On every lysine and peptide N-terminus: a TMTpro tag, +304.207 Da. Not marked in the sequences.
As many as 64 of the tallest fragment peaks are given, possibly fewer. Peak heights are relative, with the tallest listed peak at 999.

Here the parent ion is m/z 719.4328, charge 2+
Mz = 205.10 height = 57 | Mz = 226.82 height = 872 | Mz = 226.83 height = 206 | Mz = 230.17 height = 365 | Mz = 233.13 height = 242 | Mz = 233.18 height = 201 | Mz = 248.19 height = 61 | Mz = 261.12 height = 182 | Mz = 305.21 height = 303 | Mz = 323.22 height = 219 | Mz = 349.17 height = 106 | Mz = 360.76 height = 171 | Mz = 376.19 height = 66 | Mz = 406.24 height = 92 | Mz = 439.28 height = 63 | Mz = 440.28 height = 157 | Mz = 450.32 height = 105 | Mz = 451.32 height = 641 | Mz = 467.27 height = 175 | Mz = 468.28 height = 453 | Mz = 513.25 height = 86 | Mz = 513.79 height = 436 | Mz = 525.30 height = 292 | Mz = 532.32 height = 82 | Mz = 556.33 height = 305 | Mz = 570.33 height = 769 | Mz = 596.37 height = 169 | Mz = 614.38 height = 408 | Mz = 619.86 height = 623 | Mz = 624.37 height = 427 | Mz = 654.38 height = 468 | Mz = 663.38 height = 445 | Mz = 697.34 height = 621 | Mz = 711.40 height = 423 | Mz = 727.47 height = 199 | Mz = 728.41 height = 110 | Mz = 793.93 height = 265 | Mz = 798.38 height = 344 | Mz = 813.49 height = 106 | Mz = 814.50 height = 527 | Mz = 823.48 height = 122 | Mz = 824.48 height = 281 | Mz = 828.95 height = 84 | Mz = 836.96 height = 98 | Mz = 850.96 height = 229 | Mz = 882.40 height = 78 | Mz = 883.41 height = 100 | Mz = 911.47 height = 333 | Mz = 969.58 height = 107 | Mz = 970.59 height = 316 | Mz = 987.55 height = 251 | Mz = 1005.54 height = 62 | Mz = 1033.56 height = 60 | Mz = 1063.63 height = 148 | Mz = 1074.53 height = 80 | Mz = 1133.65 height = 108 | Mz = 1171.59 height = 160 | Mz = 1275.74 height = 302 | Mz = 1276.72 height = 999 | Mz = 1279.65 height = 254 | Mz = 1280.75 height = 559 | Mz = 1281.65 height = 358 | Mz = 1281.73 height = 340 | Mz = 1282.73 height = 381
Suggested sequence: YGVSLYK
Match probability: 99%
PTMs: only the fixed ones
Elemental formula: C56[13C]14H110N10[15N]4O17
Calculated monoisotopic mass: 1436.8524 Da
Error: -1.0 ppm
Intensity explained: 27%
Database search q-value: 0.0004
Source protein: Putative serine/threonine protein phosphatase (Bd2641, Q6MJX5)
Order not fixed by the main ion series: none
Peak assignments: 451.32 -> y(1); 814.50 -> y(4); 468.28 -> b(1); 624.37 -> b(3); 711.40 -> b(4); 614.38 -> y(2); 970.59 -> y(6); 305.21 -> whole tag; 525.30 -> b(2); 824.48 -> b(5); 987.55 -> b(6); 727.47 -> y(3); 596.37 -> a(3); 440.28 -> a(1)

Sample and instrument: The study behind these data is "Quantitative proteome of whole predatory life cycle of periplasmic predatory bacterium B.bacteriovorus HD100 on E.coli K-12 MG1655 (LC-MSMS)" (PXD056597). Material from Bdellovibrio bacteriovorus HD100 was analysed. Sample details: strain: HD100 and K-12 MG1655; material: cell pellet; genotype: wild type; medium: Ca/HEPES buffer. Cleavage enzyme: trypsin. Mass spectrometer used: Orbitrap Fusion Lumos.